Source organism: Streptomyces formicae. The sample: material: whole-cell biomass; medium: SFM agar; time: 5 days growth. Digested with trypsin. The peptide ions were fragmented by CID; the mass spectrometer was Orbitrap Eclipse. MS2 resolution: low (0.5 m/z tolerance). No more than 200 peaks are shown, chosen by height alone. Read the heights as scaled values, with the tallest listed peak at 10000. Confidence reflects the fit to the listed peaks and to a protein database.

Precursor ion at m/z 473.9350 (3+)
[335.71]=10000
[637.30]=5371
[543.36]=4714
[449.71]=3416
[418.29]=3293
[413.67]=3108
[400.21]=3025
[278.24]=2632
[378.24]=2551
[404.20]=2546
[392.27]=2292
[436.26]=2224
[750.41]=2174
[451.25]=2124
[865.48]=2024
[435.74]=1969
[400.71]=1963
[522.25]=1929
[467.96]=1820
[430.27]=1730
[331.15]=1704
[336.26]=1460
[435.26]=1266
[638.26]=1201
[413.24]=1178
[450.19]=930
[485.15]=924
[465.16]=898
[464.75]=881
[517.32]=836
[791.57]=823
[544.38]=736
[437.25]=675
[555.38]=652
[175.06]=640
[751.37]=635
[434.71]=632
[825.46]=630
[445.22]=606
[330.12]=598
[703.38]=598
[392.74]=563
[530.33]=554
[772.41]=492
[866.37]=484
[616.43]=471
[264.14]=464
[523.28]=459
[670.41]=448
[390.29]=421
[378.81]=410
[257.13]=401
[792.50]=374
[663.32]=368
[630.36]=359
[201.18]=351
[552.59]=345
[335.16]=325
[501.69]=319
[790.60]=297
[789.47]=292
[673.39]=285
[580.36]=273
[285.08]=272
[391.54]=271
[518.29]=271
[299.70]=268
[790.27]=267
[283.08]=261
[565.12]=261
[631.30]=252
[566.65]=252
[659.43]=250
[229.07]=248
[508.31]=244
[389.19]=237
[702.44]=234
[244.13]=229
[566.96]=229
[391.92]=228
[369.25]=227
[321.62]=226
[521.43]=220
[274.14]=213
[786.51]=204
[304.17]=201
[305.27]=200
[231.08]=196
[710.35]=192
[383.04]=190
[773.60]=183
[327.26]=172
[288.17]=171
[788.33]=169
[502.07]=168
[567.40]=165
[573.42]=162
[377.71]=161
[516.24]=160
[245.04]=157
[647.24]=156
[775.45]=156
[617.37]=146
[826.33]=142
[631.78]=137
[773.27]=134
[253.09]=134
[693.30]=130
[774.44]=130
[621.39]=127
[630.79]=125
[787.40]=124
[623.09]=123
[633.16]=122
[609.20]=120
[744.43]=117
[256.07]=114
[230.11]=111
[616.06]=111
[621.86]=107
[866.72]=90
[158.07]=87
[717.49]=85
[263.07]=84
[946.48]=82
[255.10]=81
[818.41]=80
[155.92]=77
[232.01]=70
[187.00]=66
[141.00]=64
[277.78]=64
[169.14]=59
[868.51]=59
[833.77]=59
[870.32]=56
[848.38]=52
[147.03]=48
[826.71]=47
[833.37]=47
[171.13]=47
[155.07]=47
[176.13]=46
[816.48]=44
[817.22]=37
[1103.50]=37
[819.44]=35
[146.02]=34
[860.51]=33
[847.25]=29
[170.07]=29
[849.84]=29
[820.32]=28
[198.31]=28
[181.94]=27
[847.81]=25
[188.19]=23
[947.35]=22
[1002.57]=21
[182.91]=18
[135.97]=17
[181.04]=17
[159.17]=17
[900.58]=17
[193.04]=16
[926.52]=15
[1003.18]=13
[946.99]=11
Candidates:
1. [TMTpro]-LHDIDAYLR (99%)
PTMs: a TMTpro tag on the N-terminus; Theoretical neutral mass: 1418.7843 Da; Backbone bonds with an ion: 8 of 8; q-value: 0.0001; Protein: NACHT domain-containing protein (KY5_1573, A0A291Q4E5); Location: 823-831; Precursor neutral mass: 1418.783 Da; Residues whose order the peaks leave open: none
Annotated peaks:
335.71,b3 2+
637.30,y5
449.71,b5 2+
418.29,b1
278.24,b2 2+
392.27,b4 2+
750.41,y6
451.25,y3
865.48,y7
522.25,y4
467.96,p-H2O 3+
638.26,y5 M+1
485.15,b6 2+
555.38,b2
175.06,y1
751.37,y6 M+1
866.37,y7 M+1
523.28,y4 M+1
670.41,b3
390.29,a1
501.69,y8 2+
566.96,b7 2+